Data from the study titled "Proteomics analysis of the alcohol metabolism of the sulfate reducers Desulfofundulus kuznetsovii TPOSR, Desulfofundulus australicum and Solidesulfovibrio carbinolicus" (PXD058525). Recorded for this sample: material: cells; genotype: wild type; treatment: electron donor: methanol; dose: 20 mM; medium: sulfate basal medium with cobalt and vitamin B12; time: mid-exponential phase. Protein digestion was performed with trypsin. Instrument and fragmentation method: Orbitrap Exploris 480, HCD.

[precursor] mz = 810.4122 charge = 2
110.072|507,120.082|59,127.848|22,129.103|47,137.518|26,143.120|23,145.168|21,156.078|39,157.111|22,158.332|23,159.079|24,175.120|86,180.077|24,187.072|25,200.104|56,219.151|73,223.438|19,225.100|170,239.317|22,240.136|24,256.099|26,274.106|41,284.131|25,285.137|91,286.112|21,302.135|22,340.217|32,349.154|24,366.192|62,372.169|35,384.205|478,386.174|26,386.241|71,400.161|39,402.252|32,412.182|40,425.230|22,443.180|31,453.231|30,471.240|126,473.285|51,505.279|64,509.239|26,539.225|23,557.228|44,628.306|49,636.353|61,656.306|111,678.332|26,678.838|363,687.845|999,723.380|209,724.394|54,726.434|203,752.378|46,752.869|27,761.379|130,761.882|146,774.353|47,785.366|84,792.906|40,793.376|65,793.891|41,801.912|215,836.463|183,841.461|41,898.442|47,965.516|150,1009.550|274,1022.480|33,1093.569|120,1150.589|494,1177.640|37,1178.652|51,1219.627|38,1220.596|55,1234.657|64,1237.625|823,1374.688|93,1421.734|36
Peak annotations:
m/z 175.120: y1
m/z 726.434: y8
m/z 841.461: y9
m/z 1009.550: y11
m/z 505.279: y11++
m/z 1177.640: y13
m/z 1234.657: y14
m/z 200.104: b2
m/z 386.174: b4
m/z 443.180: b5
m/z 1374.688: b16
m/z 157.111: y1-H2O
m/z 801.912: parent-NH3++
m/z 1178.652: y13 M+1
Match: AQGEGPAPADPAALAGAR
Probability correct: 90%
Formula: C68H110N22O24; Monoisotopic mass: 1618.8063 Da; Matched intensity: 15%; Backbone bonds with an ion: 8 of 17; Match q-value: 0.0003; From protein: Aldehyde ferredoxin oxidoreductase (C3Y92_15385, A0A4P6HMS6); Residues: 201-218; Precursor neutral mass: 1618.810 Da; Residues the ladder does not order: A1-Q2, G3-E4, P6-A7, P8-A9, P11-G16